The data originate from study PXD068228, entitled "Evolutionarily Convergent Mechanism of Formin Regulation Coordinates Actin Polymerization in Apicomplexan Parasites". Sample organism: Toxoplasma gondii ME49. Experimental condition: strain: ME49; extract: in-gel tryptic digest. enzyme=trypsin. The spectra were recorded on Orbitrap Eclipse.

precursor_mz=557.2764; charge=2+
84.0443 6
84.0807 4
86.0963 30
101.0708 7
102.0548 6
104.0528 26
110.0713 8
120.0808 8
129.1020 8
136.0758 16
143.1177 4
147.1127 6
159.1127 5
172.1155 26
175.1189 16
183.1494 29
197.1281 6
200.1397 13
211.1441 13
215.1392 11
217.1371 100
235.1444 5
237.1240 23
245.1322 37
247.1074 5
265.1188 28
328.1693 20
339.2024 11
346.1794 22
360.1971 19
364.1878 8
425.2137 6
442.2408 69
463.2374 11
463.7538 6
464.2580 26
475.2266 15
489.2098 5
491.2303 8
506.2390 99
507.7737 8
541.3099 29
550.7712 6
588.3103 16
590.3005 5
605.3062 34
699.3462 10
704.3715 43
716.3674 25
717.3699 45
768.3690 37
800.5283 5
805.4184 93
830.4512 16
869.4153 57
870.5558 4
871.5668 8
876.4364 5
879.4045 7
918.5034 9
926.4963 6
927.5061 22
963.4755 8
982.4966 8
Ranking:
#1 MLTYVPSM[Oxidation]R: near certain, 99%
Modified residues: oxidation on M8 | Elemental formula: C48H80N12O14S2 | Precursor mass error: +2.2 ppm | Intensity explained: 66% | Cleavages seen: 6 of 8 | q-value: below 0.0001 | Protein: non-specific serine/threonine protein kinase (CDPK1, A0A125YH30) | Protein positions: 363-371 | Protein's organism: Toxoplasma gondii
Ion assignments: 175.1189 = y1 | 506.2390 = y4 | 605.3062 = y5 | 768.3690 = y6 | 869.4153 = y7 | 982.4966 = y8 | 245.1322 = b2 | 346.1794 = b3 | 442.2408 = y4-CH4SO | 489.2098 = y4-NH3 | 541.3099 = y5-CH4SO | 704.3715 = y6-CH4SO | 805.4184 = y7-CH4SO | 918.5034 = y8-CH4SO | 328.1693 = b3-H2O | 491.2303 = b4-H2O | 590.3005 = b5-H2O | 217.1371 = a2 | 197.1281 = VP internal | 215.1392 = LT internal | 237.1240 = TY-CO internal | 247.1074 = TY-H2O internal | 265.1188 = TY internal | 364.1878 = TYV internal | 86.0963 = L/I immonium | 104.0528 = M immonium | 136.0758 = Y immonium